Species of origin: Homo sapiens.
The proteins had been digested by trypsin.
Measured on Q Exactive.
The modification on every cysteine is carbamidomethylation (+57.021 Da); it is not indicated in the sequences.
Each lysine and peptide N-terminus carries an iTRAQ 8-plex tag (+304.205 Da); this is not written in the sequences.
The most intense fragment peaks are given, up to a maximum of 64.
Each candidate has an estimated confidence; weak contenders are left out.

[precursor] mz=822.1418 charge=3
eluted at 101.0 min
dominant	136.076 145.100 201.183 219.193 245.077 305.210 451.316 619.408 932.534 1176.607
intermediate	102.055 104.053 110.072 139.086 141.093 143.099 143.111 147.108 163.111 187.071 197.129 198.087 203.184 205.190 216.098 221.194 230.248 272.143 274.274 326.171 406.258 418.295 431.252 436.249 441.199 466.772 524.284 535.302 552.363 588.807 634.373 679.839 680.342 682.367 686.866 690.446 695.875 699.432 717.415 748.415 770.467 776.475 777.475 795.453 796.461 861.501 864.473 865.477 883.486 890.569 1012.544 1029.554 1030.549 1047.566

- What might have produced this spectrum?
  1) TLDNLADELTAILSAPAK - very strong

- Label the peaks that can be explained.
  - imm(E), 102.055
- b1, 406.258
- y1, 451.316
- y3, 619.408
- b3, 634.373
- y4, 690.446
- b4, 748.415
- y5, 777.475
- b5, 861.501
- y6, 890.569
- b6, 932.534
- b7-H2O, 1029.554
- b7-NH3, 1030.549
- b7, 1047.566
- b8, 1176.607

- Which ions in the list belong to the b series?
  b1, b3, b4, b5, b6, b7 and b8.

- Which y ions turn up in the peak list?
  y1, y3, y4, y5 and y6.

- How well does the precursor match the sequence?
  We calculate m/z 822.1421, so the error is -0.4 ppm.

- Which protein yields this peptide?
  Guanylate-binding protein 6 (GBP6, Q6ZN66), residues 596 to 613.